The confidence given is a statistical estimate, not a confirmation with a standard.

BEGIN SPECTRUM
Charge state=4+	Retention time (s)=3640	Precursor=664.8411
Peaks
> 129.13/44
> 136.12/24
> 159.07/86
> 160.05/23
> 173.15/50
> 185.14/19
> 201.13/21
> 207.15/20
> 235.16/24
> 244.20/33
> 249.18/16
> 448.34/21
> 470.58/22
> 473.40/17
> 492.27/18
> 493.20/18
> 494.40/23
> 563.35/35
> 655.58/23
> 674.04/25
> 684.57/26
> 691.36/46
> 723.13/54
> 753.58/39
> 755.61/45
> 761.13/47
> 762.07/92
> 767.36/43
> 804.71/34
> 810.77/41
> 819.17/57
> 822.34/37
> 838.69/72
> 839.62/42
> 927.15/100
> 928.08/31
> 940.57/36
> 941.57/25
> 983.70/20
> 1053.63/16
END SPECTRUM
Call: RTENGVGNPRVELTLSELQDMAAR, strong
Formula: C109H186N36O39S
Monoisotopic mass: 2655.3399 Da
Precursor error: -1.7 ppm
Share of listed intensity explained: 31%
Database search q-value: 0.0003
Source protein: Apoptosis-stimulating of p53 protein 1 (Ppp1r13b, Q62415)
Residues: 114-137
Matched peaks: 129.13 = a1, 448.34 = y4, 473.40 = a4, 563.35 = y5, 655.58 = b12 2+, 691.36 = y6, 753.58 = b14-H2O 2+, 804.71 = y7 or b22 3+, 819.17 = b15 2+, 927.15 = b17 2+, 983.70 = b18 2+, 1053.63 = a10

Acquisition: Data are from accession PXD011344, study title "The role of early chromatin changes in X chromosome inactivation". The sample comes from Mus musculus. Sample details: strain: TX1072 female embryonic stem cell line or derived clone; material: embryonic stem cell nuclear extract; extract: anti-FLAG immunoprecipitation, on-bead digest. Proteins were cut into peptides with trypsin. Measured on Orbitrap Fusion (HCD). The fragment scans are low resolution (about ±0.5 m/z).